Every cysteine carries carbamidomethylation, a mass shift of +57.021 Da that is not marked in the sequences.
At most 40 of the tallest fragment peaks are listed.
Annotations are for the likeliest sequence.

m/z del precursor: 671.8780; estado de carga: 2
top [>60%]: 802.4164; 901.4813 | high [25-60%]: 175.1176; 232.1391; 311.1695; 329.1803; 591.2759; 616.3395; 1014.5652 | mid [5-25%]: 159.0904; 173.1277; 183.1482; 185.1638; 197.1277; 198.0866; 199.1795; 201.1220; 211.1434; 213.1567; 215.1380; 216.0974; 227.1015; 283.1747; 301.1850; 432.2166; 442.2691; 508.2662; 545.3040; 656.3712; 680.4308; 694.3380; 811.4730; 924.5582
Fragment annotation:
ion	m/z
y1	175.1176
y2	232.1391
y4	432.2166
y5	545.3040
y6	616.3395
y7	802.4164
y8	901.4813
y9	1014.5652
b3	216.0974
b4	329.1803
b5	442.2691
b3-H2O	198.0866
b4-H2O	311.1695
a4	301.1850
internal SL-CO	173.1277
internal IV-CO	185.1638
internal SL	201.1220
internal IV	213.1567
immonium W	159.0904
Match: GASLIVWAIAEGR
Estimated confidence: 99%
PTMs: none
Elemental formula: C61H99N17O17
Theoretical neutral mass: 1341.7405 Da
Precursor error: +0.7 ppm
Matched intensity: 77%
Bond coverage: 9 of 12
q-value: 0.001
Neutral mass: 1341.741 Da
Order taken from the database: G1-S3, A10-E11

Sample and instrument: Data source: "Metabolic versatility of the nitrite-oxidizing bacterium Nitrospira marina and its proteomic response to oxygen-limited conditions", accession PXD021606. The sample derives from Nitrospira marina Nb-295. Sample conditions: strain: Nb-295; material: cells. Cleaved with trypsin. Run on Q Exactive.